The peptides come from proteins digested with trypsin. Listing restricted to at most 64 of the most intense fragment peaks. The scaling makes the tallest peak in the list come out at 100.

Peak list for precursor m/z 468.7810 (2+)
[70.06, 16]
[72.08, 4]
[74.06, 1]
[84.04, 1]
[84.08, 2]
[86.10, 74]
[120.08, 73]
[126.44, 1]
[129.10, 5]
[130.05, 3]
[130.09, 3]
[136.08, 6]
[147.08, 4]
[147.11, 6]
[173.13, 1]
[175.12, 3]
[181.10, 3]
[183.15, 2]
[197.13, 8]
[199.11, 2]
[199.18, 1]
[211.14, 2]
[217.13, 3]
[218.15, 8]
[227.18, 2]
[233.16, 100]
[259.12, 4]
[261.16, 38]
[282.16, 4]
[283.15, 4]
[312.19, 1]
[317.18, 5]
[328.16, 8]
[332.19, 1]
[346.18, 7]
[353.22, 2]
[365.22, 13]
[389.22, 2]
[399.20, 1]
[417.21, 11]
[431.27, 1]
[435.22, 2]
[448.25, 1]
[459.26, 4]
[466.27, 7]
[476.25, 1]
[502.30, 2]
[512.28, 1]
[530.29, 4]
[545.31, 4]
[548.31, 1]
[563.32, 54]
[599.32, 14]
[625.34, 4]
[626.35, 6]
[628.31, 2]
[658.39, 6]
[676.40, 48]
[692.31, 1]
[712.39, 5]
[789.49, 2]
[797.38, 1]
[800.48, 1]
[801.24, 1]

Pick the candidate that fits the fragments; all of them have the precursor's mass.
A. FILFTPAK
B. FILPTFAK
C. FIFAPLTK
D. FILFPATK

(B)
The b and y ions that match come to 7 for A, 9 for B, 4 for C and 6 for D.

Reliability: 99%
Fragment ions: 233.16 is a2, 86.10 is immonium L/I, 120.08 is immonium F, 563.32 is y5, 676.40 is y6, 261.16 is b2, 70.06 is immonium P, 365.22 is y3, 417.21 is int. PTFA, 328.16 is int. PTF-18, 218.15 is y2, 346.18 is int. PTF, 466.27 is y4, 147.11 is y1, 658.39 is y6-18, 129.10 is y1-18, 459.26 is int. LPTF, 282.16 is y5(2+), 545.31 is y5-18, 181.10 is int. PT-18, 130.09 is y1-17, 199.11 is int. PT, 183.15 is int. LP-28, 84.08 is immonium K-17, 211.14 is int. LP, 789.49 is y7, 227.18 is int. IL, 448.25 is y4-18, 199.18 is int. IL-28, 312.19 is int. LPT, 74.06 is immonium T